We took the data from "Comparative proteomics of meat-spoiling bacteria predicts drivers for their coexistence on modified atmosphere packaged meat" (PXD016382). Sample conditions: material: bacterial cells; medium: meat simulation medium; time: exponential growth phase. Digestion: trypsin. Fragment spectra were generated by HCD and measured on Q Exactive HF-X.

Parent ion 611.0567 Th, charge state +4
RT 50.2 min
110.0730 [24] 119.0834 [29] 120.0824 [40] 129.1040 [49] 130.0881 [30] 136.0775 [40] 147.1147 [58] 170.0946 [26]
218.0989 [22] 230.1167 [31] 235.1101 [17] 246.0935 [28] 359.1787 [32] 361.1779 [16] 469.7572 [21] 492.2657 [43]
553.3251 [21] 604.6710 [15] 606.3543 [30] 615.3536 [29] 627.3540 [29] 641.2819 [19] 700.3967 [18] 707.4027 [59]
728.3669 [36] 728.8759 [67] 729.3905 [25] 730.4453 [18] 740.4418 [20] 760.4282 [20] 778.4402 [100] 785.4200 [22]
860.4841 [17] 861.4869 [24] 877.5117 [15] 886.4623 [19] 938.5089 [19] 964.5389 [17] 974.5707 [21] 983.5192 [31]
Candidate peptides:
* TQAVQFHADMIDTPGEFIQHR (high)
Modified residues: none
Formula: C107H161N31O33S
Theoretical neutral mass: 2440.1594 Da
Precursor mass error: +15.7 ppm
Bonds covered: 5 of 20
Taxon: Carnobacterium maltaromaticum
Observed mass: 2440.198 Da
Residues the ladder does not order: T1-Q2, A3-T13, G15-E16, I18-R21
Fragment annotation: 110.0730 -> Imm-H; 120.0824 -> Imm-F; 230.1167 -> b2; 492.2657 -> y8++; 553.3251 -> y4; 700.3967 -> y5; 886.4623 -> y7; 983.5192 -> y8
Further peaks fit a co-eluting peptide: ANKAELIESVATSTGLTK, 3+, precursor 611.68. Ions: 147.1147 -> y1; 606.3543 -> y6; 627.3540 -> b6; 707.4027 -> y7; 740.4418 -> b7; 778.4402 -> y8; 877.5117 -> y9; 964.5389 -> y10